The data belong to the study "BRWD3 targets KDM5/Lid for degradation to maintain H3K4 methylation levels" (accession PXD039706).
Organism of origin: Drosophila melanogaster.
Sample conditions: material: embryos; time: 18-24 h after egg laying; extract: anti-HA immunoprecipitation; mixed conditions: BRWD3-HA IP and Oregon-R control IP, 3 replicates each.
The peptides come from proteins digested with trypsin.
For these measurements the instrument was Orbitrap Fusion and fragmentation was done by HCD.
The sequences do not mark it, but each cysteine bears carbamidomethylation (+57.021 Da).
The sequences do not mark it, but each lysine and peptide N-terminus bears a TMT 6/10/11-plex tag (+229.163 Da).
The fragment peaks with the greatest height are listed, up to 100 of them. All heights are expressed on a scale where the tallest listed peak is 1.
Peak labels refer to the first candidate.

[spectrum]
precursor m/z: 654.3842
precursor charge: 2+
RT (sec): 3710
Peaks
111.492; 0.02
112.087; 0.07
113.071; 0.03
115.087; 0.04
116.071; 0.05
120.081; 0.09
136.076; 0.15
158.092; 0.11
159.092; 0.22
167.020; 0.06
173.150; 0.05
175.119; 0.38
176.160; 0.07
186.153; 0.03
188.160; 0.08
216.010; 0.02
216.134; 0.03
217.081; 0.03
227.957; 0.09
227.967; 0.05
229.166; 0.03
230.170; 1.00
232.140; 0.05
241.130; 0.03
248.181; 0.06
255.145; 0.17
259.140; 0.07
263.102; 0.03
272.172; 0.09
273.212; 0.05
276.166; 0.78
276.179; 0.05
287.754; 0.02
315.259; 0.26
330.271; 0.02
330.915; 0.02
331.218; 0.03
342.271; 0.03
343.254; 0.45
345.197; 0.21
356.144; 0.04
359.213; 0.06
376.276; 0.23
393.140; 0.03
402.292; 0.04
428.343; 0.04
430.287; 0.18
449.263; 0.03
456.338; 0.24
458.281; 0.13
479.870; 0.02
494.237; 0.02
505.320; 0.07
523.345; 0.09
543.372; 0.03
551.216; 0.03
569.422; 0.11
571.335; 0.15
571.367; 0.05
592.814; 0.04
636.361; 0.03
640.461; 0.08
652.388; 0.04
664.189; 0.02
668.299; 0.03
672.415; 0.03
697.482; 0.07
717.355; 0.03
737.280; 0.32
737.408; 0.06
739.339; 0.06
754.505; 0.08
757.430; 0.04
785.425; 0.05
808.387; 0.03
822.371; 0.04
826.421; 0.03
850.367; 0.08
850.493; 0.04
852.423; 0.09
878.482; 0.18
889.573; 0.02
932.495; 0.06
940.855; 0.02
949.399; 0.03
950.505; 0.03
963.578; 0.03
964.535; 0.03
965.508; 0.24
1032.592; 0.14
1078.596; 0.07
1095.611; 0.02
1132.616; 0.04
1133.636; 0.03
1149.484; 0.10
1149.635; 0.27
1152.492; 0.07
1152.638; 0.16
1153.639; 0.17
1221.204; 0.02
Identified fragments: 175.119 is y1 +R, 276.166 is y2 +T, 668.299 is y6, 739.339 is y7 +A, 852.423 is y8 +I, 965.508 is y9 +I, 343.254 is b1 +L, 456.338 is b2 +I, 569.422 is b3 +I, 640.461 is b4 +A, 697.482 is b5 +G, 754.505 is b6 +G, 1032.592 is b8 +YD, 1133.636 is b9 +T, 158.092 is y1-NH3, 259.140 is y2-NH3, 315.259 is a1, 428.343 is a2, 393.140 is int GGYD, 112.087 is imm R-NH3, 136.076 is imm Y, 230.170 is tag ion
Candidates, best first:
* LIIAGGYDTR, 90%
PTMs: only the fixed ones
Precursor mass error: +6.9 ppm
Bonds covered: 8 of 9
From protein: Alpha-1,3/1,6-mannosyltransferase ALG2 (Alg2, Q95SA2)
Precursor neutral mass: 1306.754 Da